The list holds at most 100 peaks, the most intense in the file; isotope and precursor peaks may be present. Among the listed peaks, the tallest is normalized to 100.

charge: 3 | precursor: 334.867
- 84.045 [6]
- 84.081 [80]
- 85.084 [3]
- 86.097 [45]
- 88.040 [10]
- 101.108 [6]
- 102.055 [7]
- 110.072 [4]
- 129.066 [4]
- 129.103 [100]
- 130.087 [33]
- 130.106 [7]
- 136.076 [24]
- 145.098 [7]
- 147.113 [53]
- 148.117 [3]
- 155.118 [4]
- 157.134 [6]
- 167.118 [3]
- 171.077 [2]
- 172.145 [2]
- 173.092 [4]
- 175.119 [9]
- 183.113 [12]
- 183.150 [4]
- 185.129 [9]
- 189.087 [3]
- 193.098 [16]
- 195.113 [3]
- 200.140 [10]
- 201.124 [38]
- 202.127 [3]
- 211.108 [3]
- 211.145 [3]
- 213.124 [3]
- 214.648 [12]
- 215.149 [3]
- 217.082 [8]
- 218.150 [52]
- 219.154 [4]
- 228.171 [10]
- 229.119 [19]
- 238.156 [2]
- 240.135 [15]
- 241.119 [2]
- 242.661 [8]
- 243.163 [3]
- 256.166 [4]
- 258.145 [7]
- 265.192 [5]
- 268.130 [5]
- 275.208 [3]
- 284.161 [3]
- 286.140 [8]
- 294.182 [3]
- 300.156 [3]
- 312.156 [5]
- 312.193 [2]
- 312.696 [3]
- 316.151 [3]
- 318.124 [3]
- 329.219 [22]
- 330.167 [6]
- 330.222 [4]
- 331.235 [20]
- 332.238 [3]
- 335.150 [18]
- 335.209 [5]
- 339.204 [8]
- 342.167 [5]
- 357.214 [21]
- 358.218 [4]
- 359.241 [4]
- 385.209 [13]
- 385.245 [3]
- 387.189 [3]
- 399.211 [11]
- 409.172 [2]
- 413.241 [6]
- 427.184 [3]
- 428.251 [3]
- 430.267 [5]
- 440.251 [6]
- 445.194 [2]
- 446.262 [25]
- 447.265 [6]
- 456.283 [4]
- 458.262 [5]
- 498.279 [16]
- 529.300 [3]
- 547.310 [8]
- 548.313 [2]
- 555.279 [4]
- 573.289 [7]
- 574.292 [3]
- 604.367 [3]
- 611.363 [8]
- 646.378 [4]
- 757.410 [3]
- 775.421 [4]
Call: SIKN(deam)N(deam)IIAK
How sure: 80%
Runners-up: SIKN(deam)IN(deam)IAK, probability 20%
Two adjacent residues could be the other way round.
Precursor neutral mass: 1001.579 Da
Ions assigned for the leading candidate:
| m/z | ion |
|---|---|
| 84.081 | imm(K-NH3) |
| 85.084 | imm(K-NH3) isotope |
| 86.097 | imm(L/I) |
| 101.108 | imm(K) |
| 129.103 | y1-H2O+ |
| 130.087 | y1-NH3+ |
| 130.106 | y1-H2O+ isotope |
| 147.113 | y1+ |
| 148.117 | y1+ isotope |
| 183.113 | b2-H2O+ |
| 200.140 | y2-H2O+ |
| 201.124 | b2+ |
| 202.127 | b2+ isotope |
| 218.150 | y2+ |
| 219.154 | y2+ isotope |
| 312.193 | b3-NH3+ |
| 329.219 | b3+ |
| 330.222 | b3+ isotope |
| 331.235 | y3+ |
| 332.238 | y3+ isotope |
| 357.214 | IKN(deam) internal |
| 358.218 | IKN(deam) internal isotope |
| 413.241 | N(deam)IIA internal |

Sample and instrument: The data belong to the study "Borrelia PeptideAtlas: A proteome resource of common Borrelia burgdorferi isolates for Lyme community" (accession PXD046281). In terms of species, the sample is from Borreliella burgdorferi. Experimental condition: run type: fraction series; strain: B31-5A4; extract: total proteome, high pH reversed-phase fractionation; fraction: fraction 11.